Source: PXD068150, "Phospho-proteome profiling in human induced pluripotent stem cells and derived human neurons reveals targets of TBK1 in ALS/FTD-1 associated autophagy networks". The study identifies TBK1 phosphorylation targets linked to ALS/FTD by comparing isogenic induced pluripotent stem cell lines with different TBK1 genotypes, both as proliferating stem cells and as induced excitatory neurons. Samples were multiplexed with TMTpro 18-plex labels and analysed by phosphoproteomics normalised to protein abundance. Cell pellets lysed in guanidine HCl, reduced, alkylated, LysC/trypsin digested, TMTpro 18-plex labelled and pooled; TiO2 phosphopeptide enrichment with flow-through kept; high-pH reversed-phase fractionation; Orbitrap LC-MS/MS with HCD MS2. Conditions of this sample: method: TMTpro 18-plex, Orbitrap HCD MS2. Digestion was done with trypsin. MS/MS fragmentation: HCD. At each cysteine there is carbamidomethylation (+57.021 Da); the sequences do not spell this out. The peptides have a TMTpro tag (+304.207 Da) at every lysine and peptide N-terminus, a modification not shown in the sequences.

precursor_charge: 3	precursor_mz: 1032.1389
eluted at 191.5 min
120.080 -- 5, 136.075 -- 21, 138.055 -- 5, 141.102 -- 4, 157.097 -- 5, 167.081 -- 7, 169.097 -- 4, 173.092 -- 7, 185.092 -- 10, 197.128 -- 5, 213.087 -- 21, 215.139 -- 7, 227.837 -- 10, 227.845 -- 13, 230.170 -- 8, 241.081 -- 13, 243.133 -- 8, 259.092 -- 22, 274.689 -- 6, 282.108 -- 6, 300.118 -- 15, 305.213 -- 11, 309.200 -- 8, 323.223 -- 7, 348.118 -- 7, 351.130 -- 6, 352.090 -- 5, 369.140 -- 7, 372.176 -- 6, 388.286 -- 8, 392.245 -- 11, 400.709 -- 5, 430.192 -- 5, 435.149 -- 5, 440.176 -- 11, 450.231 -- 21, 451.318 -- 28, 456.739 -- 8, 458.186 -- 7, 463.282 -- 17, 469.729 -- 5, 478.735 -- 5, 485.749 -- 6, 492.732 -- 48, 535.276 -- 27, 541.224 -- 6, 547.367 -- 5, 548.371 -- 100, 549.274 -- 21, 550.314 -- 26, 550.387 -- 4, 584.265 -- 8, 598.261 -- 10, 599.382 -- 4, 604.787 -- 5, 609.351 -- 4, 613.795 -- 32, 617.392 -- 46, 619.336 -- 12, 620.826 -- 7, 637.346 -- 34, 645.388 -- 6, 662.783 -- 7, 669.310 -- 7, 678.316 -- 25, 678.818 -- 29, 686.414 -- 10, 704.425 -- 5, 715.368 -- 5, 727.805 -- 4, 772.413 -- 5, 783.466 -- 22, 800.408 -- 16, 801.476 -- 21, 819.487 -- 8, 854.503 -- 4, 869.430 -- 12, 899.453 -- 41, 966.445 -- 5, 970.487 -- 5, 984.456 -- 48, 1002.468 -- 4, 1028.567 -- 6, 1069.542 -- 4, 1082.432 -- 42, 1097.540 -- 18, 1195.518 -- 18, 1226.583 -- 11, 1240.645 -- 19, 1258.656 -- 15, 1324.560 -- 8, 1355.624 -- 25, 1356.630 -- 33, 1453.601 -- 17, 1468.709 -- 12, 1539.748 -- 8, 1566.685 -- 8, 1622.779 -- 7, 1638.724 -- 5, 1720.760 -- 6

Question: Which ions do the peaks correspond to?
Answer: y1 451.32 | y2 548.37 | y2 2+ 274.69 | y3 715.37 | y5 899.45 | y5 2+ 450.23 | y6 970.49 | y6 2+ 485.75 | y10 1356.63 | y10 2+ 678.82 | b1 392.25 | b2 463.28 | b3 550.31 | b4 637.35 | b5 800.41 | b7 1082.43 | b8 1195.52 | b9 1324.56 | b10 1453.60 | b11 1566.69 | y3-H3PO4 617.39 | y3-H3PO4 2+ 309.20 | y4-H3PO4 704.43 | y5-H3PO4 801.48 | y10-H3PO4 1258.66 | y13-H3PO4 2+ 772.41 | b4-H2O 619.34 | b6-H3PO4 869.43 | b7-H3PO4 984.46 | b8-H3PO4 1097.54 | b9-H3PO4 1226.58 | b10-H3PO4 1355.62 | b11-H3PO4 1468.71 | b12-H3PO4 1539.75 | b13-H2O 1720.76 | a4 609.35 | internal AP-CO 141.10 | internal PS-CO 157.10 | internal PS-H2O 167.08 | internal AP 169.10 | internal AT 173.09 | internal PS 185.09 | internal PD 213.09 | internal IE-CO 215.14 | internal EE-H2O 241.08 | internal IE 243.13 | internal EE 259.09 | internal PDS-H2O 282.11 | internal PDS 300.12 | internal PSS[Phospho] 352.09 | internal IEE 372.18 | internal PDSSA 458.19 | immonium Y 136.08 | tag ion 305.21

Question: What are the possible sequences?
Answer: SASSYS[Phospho]DIEEIATPDSSAPSS[Phospho]PK
Confidence: near certain, 99%

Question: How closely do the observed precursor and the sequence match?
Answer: Calc. m/z 1032.1395, error -0.5 ppm.

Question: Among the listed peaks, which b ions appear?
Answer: b1, b2, b3, b4, b5, b7, b8, b9, b10 and b11.

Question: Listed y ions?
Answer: y1, y2, y3, y5, y6 and y10.

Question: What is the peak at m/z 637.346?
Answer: The peak at m/z 637.346 belongs to b4, i.e. the first 4 residues (SASS), charge 1+.